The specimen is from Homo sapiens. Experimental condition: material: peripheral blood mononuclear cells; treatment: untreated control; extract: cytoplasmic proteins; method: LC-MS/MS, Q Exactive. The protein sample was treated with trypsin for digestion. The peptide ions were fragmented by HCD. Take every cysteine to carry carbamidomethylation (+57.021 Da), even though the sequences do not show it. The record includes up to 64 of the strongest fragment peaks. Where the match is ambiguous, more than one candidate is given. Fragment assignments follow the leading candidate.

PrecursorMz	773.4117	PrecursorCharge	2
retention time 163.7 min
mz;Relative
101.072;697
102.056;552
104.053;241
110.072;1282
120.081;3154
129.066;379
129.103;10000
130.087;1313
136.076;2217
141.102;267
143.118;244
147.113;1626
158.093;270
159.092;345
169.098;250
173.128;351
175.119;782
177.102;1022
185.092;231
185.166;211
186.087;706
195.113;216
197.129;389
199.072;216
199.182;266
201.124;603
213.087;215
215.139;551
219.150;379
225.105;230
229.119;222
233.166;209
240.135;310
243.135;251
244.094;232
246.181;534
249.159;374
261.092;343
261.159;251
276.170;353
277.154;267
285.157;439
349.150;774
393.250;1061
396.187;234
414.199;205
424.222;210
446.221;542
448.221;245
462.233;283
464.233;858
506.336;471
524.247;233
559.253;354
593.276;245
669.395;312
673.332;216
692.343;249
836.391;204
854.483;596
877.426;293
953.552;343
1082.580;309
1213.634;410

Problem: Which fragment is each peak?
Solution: y1 at 147.11; y2 at 246.18; y3 at 393.25; y4 at 506.34; y5 at 669.40; y7 at 854.48; y8 at 953.55; y9 at 1082.58; y10 at 1213.63; b4 at 464.23; b5 at 593.28; b6 at 692.34; b8 at 877.43; y1-H2O at 129.10; y1-NH3 at 130.09; b4-H2O at 446.22; a2 at 177.10; VGQ internal at 285.16; GQY internal at 349.15; EVGQ internal at 414.20; YIF internal at 424.22; VGQY internal at 448.22; GQYI internal at 462.23; immonium Q at 101.07; immonium E at 102.06; immonium M at 104.05; immonium F at 120.08; immonium Y at 136.08

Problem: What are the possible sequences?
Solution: GFKMEVGQYIFVK
Assignment confidence: 99%

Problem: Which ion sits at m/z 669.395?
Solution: For m/z 669.395, the assignment is y5: the last 5 residues (YIFVK), charge 1+.

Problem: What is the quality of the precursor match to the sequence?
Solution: The calculated value is m/z 773.4103, and the resulting error is +1.8 ppm.